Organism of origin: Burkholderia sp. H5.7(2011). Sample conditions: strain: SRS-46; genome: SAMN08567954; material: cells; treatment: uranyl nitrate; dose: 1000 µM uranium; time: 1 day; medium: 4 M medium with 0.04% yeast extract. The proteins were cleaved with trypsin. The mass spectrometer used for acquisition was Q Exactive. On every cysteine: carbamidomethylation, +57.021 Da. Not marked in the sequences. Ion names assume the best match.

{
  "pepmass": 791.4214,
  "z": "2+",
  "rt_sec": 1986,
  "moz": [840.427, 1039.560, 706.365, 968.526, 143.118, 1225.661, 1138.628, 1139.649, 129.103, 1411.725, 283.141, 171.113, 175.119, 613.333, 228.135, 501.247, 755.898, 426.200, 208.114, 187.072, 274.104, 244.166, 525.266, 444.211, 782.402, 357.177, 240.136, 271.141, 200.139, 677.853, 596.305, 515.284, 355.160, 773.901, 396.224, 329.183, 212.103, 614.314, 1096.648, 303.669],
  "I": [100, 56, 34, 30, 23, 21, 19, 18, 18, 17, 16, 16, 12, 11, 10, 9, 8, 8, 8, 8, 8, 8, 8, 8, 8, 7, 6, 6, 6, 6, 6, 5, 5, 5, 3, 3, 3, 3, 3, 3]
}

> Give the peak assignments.
175.119 = y1 +R, 501.247 = y3 +YY, 840.427 = y6 +PLE, 968.526 = y7 +K, 1039.560 = y8 +A, 1138.628 = y9 +V, 1225.661 = y10 +S, 613.333 = y10^2, 677.853 = y11^2 +E, 1411.725 = y12 +G, 706.365 = y12^2, 755.898 = y13^2 +V, 171.113 = b2 +AV, 228.135 = b3 +G, 357.177 = b4 +E, 444.211 = b5 +S, 614.314 = b7 +VA, 426.200 = b5-H2O, 525.266 = b6-H2O, 596.305 = b7-H2O, 143.118 = a2, 200.139 = a3, 329.183 = a4, 187.072 = int. GE, 274.104 = int. GES

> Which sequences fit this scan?
AVGESVAKPLEYYR
Confidence: very strong